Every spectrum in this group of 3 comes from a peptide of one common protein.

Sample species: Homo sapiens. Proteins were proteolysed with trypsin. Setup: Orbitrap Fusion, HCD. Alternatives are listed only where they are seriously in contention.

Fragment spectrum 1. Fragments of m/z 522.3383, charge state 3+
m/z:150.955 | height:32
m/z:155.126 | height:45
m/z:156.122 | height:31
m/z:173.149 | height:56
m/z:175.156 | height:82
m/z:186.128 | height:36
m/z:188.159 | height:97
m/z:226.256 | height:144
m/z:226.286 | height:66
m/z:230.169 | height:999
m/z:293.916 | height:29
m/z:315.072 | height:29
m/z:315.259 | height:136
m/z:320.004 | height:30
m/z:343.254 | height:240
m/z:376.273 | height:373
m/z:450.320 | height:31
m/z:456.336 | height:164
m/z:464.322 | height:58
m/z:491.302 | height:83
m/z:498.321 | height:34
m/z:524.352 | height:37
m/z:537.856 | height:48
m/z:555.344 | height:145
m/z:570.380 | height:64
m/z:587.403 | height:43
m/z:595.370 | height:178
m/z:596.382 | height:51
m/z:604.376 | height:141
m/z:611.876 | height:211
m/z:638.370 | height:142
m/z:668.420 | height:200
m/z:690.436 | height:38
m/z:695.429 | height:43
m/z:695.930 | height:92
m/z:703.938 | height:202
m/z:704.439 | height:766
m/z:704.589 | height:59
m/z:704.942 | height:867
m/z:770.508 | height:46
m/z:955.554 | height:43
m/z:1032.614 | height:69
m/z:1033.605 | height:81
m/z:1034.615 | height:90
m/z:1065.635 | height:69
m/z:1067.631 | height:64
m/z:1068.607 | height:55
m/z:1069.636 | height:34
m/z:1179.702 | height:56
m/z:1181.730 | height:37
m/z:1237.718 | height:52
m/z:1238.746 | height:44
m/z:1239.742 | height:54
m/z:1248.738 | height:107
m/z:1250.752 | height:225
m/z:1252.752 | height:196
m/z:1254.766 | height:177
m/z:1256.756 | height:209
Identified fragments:
376.27 → y1 +K(+229.16)
491.30 → y2 +D
638.37 → y3 +F
498.32 → y4 2+ +K(+229.16)
555.34 → y5 2+ +N
611.88 → y6 2+ +L
343.25 → b1 +(+229.16)-L
456.34 → b2 +L
570.38 → b3 +N
464.32 → b4 2+ +K(+229.16)
537.86 → b5 2+ +F
595.37 → b6 2+ +D
315.26 → a1
230.17 → cleaved tag
Putative peptide: (+229.16)-LLNK(+229.16)FDK(+229.16)
Confidence in the match: confident, 99%

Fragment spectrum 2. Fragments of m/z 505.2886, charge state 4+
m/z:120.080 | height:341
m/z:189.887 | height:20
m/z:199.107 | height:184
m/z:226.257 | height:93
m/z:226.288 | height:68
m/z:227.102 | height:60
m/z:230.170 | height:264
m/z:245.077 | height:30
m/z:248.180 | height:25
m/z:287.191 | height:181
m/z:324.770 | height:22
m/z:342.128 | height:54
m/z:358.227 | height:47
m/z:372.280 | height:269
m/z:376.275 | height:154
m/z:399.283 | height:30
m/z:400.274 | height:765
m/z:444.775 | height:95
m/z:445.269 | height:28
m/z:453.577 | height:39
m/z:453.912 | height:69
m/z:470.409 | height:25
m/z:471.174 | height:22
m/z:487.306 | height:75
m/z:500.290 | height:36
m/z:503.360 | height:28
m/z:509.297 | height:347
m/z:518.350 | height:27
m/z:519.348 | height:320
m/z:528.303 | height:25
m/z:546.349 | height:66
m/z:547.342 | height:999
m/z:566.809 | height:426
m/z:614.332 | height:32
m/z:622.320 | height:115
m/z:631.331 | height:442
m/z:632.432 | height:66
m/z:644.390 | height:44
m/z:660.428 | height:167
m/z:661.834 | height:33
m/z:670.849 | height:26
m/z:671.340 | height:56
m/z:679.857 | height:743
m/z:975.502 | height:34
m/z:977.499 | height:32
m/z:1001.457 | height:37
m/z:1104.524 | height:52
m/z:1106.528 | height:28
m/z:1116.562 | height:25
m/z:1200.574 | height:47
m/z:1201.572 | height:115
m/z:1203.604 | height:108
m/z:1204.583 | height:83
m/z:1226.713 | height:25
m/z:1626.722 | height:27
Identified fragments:
376.28 → y1 +K(+229.16)
444.78 → y5 2+
509.30 → y6 2+ +E
566.81 → y7 2+ +D
631.33 → y8 2+ +E
679.86 → y9 2+ +P
453.58 → y9 3+
287.19 → b1 +(+229.16)-G
400.27 → b2 +L
547.34 → b3 +F
660.43 → b4 +L
487.31 → y2-H2O
644.39 → y3-NH3
500.29 → y6-H2O 2+
622.32 → y8-H2O 2+
670.85 → y9-H2O 2+
671.34 → y9-NH3 2+
372.28 → a2
519.35 → a3
632.43 → a4
199.11 → PE-CO internal
227.10 → PE internal
245.08 → ED internal
342.13 → PED internal
471.17 → PEDE internal
120.08 → F immonium
230.17 → cleaved tag
Putative peptide: (+229.16)-GLFLPEDENLREK(+229.16)
Confidence in the match: confident, 99%

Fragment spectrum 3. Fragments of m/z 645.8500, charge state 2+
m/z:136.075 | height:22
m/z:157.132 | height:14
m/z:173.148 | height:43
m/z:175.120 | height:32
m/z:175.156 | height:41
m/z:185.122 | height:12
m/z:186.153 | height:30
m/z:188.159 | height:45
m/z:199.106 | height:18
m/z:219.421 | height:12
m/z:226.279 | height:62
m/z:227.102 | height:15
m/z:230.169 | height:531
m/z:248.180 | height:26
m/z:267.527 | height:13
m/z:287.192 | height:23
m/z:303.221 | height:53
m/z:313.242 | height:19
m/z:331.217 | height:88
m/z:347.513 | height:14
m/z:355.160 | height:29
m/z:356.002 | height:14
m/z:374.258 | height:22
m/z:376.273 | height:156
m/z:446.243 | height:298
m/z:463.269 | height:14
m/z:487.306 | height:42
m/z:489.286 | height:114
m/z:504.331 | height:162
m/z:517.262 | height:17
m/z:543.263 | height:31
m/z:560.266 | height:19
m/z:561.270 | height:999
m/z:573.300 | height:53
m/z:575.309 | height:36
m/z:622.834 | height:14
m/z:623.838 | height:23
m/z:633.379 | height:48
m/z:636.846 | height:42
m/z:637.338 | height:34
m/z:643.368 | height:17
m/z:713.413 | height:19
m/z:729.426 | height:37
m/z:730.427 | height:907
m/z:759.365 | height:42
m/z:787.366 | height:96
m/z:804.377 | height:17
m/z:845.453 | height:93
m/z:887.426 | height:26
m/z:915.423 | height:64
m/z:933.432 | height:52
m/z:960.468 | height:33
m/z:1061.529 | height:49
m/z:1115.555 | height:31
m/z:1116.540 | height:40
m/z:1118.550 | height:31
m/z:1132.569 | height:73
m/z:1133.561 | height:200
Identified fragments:
376.27 → y1 +K(+229.16)
504.33 → y2 +Q
633.38 → y3 +E
730.43 → y4 +P
845.45 → y5 +D
331.22 → b1 +(+229.16)-T
446.24 → b2 +D
561.27 → b3 +D
787.37 → b5 +PE
915.42 → b6 +Q
487.31 → y2-NH3
543.26 → b3-H2O
303.22 → a1
759.37 → a5
887.43 → a6
636.85 → p-H2O 2+
637.34 → p-NH3 2+
199.11 → PE-CO internal
227.10 → PE internal
355.16 → PEQ internal
230.17 → cleaved tag
Putative peptide: (+229.16)-TDDPEQK(+229.16)
Confidence in the match: confident, 99%

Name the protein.
Aspartyl/asparaginyl beta-hydroxylase (ASPH, Q12797).

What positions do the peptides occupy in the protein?
TDDPEQK (317-323), LLNKFDK (333-339), GLFLPEDENLREK (610-622).

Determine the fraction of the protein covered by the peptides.
Covered residues: 27/758 (4%).